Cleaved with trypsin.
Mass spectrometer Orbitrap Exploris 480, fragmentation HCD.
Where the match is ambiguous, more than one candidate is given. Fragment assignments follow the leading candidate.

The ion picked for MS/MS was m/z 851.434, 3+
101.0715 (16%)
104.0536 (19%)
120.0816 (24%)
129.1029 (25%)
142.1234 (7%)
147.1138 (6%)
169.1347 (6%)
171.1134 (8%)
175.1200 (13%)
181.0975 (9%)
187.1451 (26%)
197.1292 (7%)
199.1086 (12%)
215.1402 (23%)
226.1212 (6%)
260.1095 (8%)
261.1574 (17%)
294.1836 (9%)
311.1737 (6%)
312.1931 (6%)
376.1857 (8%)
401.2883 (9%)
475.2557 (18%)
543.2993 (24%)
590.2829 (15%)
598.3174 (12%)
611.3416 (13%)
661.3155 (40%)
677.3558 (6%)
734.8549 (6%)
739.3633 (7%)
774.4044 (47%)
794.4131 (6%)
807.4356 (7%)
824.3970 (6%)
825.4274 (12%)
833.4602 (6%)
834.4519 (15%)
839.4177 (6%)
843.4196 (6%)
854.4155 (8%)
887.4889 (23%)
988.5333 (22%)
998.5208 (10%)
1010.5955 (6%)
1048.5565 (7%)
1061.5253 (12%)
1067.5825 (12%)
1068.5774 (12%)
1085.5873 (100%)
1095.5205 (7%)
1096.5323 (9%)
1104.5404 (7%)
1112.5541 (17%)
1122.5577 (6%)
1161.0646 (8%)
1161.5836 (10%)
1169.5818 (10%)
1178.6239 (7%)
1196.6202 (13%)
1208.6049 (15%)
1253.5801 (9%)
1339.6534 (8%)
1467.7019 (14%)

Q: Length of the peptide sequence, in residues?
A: Length: 23 residues.

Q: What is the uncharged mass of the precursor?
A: That works out to 2551.280 Da: (m/z − 1.00728) × 3.

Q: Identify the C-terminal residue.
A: Lysine, K.

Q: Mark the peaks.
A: Q immonium 101.0715; M immonium 104.0536; F immonium 120.0816; y1-H2O+ 129.1029; y1+ 147.1138; int GL 171.1134; int PT-H2O 181.0975; a2+ 187.1451; b2-H2O+ 197.1292; int PT 199.1086; b2+ 215.1402; int QP 226.1212; int MQ 260.1095; y2+ 261.1574; int PTI-H2O 294.1836; b3-H2O+ 311.1737; int PTI 312.1931; y3+ 376.1857; y4+ 475.2557; y10++ 543.2993; y5+ 590.2829; y11-H2O++ 598.3174; int PTILAD 611.3416; y6+ 661.3155; y7+ 774.4044; b15-H2O++ 824.3970; y8+ 887.4889; y9+ 988.5333; b10+ 1061.5253; y10-H2O+ 1067.5825; y10-H2O+ isotope 1068.5774; y10+ 1085.5873; y20++ 1112.5541; y21-NH3++ 1161.0646; y21++ 1169.5818; y11-NH3+ 1196.6202; b11+ 1208.6049; b12+ 1339.6534; b13+ 1467.7019

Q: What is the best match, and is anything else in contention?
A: {"LTNN(deam)GLDKGFFMQPTILADVDNK": "strong, 90%"}